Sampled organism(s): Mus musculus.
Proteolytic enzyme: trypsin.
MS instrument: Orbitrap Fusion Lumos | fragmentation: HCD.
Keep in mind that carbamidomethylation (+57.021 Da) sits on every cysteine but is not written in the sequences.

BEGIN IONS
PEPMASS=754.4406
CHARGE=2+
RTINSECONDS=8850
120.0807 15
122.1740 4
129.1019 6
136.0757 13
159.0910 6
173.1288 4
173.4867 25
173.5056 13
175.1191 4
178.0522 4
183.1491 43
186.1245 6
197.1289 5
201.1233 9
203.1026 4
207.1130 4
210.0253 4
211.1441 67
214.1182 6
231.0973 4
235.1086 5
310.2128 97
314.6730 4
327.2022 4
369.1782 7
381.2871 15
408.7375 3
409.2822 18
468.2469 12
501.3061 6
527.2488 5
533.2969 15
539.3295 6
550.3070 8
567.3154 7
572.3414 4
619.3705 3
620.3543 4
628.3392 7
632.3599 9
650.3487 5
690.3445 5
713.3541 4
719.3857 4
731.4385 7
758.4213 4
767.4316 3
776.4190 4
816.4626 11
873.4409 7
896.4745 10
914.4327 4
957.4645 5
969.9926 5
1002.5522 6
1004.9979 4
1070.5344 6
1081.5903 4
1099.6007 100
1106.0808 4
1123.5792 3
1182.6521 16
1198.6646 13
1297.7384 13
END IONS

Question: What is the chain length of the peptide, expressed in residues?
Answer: The peptide is 15 residues long.

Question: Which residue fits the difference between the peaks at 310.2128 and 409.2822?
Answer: The peaks are 99.0694 apart, matching valine (V) with residue mass 99.0684.

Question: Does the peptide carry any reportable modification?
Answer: The answer is no.

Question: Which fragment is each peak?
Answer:
- 1099.6007: y11
- 310.2128: b3
- 211.1441: b2
- 183.1491: a2
- 409.2822: b4
- 533.2969: y5
- 381.2871: a4
- 1198.6646: y12
- 1297.7384: y13
- 468.2469: internal PGDVV
- 201.1233: internal SL
- 632.3599: y6
- 550.3070: y11++
- 369.1782: internal VPGD
- 567.3154: internal PGDVVV
- 731.4385: y7
- 186.1245: y2-H2O
- 129.1019: y1-H2O
- 1002.5522: y10
- 197.1289: internal VP
- 173.1288: internal SL-CO
- 1081.5903: y11-H2O

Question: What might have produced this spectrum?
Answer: PIVVPGDVVVSLEGK, near certain